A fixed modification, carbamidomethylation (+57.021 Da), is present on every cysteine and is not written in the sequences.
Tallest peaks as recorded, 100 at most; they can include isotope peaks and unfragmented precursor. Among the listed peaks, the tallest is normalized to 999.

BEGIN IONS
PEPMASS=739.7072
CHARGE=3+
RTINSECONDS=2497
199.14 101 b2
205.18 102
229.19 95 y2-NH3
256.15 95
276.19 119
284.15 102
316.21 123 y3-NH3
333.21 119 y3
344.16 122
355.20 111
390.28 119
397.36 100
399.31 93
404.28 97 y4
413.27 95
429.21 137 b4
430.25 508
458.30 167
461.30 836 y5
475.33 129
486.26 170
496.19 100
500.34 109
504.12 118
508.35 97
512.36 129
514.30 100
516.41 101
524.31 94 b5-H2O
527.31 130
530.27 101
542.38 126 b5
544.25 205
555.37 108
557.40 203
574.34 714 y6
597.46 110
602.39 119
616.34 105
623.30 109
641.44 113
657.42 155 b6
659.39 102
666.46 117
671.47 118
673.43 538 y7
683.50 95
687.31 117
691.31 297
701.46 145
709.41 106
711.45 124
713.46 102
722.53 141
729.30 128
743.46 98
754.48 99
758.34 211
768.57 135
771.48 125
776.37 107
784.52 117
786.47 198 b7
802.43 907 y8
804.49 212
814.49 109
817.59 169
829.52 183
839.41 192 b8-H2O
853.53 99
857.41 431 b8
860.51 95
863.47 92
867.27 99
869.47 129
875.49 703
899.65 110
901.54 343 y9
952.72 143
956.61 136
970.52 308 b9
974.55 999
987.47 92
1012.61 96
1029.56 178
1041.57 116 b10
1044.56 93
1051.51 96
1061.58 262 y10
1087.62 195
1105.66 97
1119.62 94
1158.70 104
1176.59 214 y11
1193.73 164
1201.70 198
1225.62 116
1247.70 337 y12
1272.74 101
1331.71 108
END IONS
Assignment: VVETLDEAIADCVEVIGASAR (very high)
Formula: C93H157N25O35S
Share of listed intensity explained: 36%
Bond coverage: 16 of 20
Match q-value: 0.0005
Precursor neutral mass: 2216.100 Da
Order taken from the database: E3-T4, S19-R21

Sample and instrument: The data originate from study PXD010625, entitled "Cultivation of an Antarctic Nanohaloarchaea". Recorded for this sample: run type: fraction series; organism: Candidatus Nanohaloarchaeum antarcticus with Halorubrum lacusprofundi (enrichment co-culture); material: cells (whole cell protein extract); extract: SDS-PAGE gel slice, in-gel trypsin digest; fraction: gel slice below 52 kDa. Proteolytic enzyme: trypsin. The data come from Orbitrap Fusion Lumos. Fragment masses are of low resolution, good to about 0.5 m/z.